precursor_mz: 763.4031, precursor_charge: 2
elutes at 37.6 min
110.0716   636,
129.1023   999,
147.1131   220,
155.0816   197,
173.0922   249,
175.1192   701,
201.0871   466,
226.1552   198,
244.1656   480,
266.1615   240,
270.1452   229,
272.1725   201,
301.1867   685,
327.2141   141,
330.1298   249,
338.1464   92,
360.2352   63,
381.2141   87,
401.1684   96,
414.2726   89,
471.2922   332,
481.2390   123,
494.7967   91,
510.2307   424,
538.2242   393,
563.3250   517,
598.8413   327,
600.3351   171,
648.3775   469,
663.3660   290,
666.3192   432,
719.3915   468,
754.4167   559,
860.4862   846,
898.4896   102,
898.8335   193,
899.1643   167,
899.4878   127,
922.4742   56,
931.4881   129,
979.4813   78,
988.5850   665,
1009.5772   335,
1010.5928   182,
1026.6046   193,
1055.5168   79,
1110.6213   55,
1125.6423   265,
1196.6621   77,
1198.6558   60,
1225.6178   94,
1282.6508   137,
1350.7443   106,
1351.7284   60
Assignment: AEEAHKIFEGLGPK
Confidence: secure
Modifications: none | Precursor mass error: -1.3 ppm | Explained intensity: 67% | Backbone bonds with an ion: 11 of 13 | Taxon: Mus musculus | Residues whose order the peaks leave open: A1-E2, I7-F8
Fragment annotation: [(147.1131, "y1"), (244.1656, "y2"), (301.1867, "y3"), (414.2726, "y4"), (471.2922, "y5"), (600.3351, "y6"), (860.4862, "y8"), (988.5850, "y9"), (494.7967, "y9^2"), (1125.6423, "y10"), (563.3250, "y10^2"), (598.8413, "y11^2"), (663.3660, "y12^2"), (201.0871, "b2"), (330.1298, "b3"), (401.1684, "b4"), (538.2242, "b5"), (666.3192, "b6"), (1055.5168, "b9"), (1225.6178, "b11"), (1282.6508, "b12"), (129.1023, "y1-H2O"), (226.1552, "y2-H2O"), (173.0922, "a2"), (510.2307, "a5"), (155.0816, "int. GP"), (266.1615, "int. HK"), (338.1464, "int. EAH"), (110.0716, "imm(H)")]

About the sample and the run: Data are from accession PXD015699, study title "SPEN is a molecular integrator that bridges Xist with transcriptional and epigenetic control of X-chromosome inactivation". The sample comes from Mus musculus. The study asks how the Xist-binding protein SPEN mediates gene silencing during X-chromosome loss of activity in mouse embryos and embryonic stem cells. Proteomics after GFP-trap pull-down from nuclear extracts was used to identify protein partners of SPEN's SPOC domain. Enzymatic digestion was performed using trypsin. The measurements used Q Exactive HF-X as the mass spectrometer and HCD for fragmentation.